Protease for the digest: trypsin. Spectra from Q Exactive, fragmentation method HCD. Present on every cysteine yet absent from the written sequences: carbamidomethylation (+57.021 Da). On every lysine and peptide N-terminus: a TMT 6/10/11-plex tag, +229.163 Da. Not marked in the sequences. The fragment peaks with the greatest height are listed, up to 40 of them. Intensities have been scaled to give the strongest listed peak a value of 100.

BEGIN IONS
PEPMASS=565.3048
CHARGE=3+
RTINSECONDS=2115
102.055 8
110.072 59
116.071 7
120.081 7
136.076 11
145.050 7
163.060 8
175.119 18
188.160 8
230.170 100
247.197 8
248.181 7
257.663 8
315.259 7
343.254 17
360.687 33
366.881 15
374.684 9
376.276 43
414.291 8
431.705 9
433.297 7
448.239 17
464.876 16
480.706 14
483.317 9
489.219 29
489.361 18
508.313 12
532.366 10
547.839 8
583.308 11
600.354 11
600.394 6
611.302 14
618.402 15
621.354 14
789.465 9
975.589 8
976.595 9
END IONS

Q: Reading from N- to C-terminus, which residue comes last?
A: It is lysine (K).

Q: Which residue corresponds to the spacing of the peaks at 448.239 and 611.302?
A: The spacing of 163.063 matches tyrosine (Y), whose residue mass is 163.063.

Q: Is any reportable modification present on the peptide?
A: Yes, it bears dioxidation on W1.

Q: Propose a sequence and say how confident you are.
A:
  W(diox)YHNDVELK (probable)

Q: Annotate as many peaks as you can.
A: 230.170 (tag ion); 110.072 (imm(H)); 376.276 (y1); 489.219 (b5^2); 489.361 (y2); 448.239 (b1); 618.402 (y3); 611.302 (b2); 480.706 (b5-NH3^2); 583.308 (a2); 136.076 (imm(Y)); 374.684 (b3^2); 431.705 (b4^2); 102.055 (imm(E)); 600.394 (y3-H2O)

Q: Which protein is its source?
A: Titin (Ttn, A2ASS6), residues 2305 to 2313.

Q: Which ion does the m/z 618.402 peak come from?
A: m/z 618.402: y3, the last 3 residues (ELK), charge 1+.

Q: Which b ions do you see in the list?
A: b1, b2, b3, b4 and b5.

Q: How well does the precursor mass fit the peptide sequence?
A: The deviation from the calculated m/z of 565.3032 is +2.9 ppm.